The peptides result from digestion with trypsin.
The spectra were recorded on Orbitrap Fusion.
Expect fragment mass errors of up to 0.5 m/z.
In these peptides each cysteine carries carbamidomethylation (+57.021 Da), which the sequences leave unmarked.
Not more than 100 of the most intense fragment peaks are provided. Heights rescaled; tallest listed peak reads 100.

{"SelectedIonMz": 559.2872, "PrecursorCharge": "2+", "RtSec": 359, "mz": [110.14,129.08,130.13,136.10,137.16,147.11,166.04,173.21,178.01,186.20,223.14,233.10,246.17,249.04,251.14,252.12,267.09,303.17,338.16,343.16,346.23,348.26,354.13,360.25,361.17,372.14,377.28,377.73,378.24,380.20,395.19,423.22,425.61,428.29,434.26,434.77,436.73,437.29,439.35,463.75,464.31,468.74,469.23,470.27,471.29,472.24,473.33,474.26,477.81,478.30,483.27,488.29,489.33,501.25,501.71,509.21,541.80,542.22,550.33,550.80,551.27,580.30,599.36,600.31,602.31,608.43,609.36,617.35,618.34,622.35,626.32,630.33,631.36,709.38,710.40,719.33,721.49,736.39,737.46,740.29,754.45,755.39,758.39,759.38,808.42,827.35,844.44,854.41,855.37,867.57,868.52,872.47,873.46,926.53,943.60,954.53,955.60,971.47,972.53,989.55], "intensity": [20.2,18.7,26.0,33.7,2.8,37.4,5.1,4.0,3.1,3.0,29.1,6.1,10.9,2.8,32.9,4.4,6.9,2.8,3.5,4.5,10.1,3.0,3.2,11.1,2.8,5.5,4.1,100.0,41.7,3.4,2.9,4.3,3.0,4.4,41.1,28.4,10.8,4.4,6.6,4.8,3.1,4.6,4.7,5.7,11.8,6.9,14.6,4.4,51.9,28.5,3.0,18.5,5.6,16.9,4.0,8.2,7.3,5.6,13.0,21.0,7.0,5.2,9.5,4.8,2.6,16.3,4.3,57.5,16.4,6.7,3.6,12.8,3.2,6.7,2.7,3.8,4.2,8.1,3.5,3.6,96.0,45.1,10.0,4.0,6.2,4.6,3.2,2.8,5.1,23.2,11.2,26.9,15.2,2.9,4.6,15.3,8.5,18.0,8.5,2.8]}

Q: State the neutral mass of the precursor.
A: 1116.560 Da, the result of (m/z minus 1.00728) times 2.

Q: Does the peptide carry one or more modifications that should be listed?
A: No, nothing to report.

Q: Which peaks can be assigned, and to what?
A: imm(H) (110.14) | y1-H2O (129.08) | y1-NH3 (130.13) | y1 (147.11) | a2 (223.14) | b2-H2O (233.10) | y2 (246.17) | b2 (251.14) | b3-H2O (346.23) | y3 (360.25) | y3 iso1 (361.17) | y6(2+) (377.73) | y7(2+) (434.26) | b7(2+) (436.73) | y4-H2O (470.27) | y4-NH3 (471.29) | a4 (473.33) | y8(2+) (477.81) | b4-H2O (483.27) | y4 (488.29) | y4 iso1 (489.33) | b4 (501.25) | p-H2O(2+) (550.33) | y5-H2O (599.36) | a5 (602.31) | y5 (617.35) | y5 iso1 (618.34) | b5 (630.33) | b5 iso1 (631.36) | y6-H2O (736.39) | b6-H2O (740.29) | y6 (754.45) | y6 iso1 (755.39) | b6 (758.39) | b6 iso1 (759.38) | a7 (844.44) | b7-H2O (854.41) | b7-NH3 (855.37) | y7 (867.57) | y7 iso1 (868.52) | b7 (872.47) | b7 iso1 (873.46) | y8 (954.53) | y8 iso1 (955.60) | b8 (971.47) | b8 iso1 (972.53)

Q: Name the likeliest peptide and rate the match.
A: YSIHEQNVK (0.99)

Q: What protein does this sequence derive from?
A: Peptidyl-prolyl cis-trans isomerase (Nmar_1730, A9A2U9), residues 35 to 43.

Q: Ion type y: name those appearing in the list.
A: y1, y2, y3, y4, y5, y6, y7 and y8.

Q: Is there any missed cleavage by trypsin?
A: Missed sites: 0.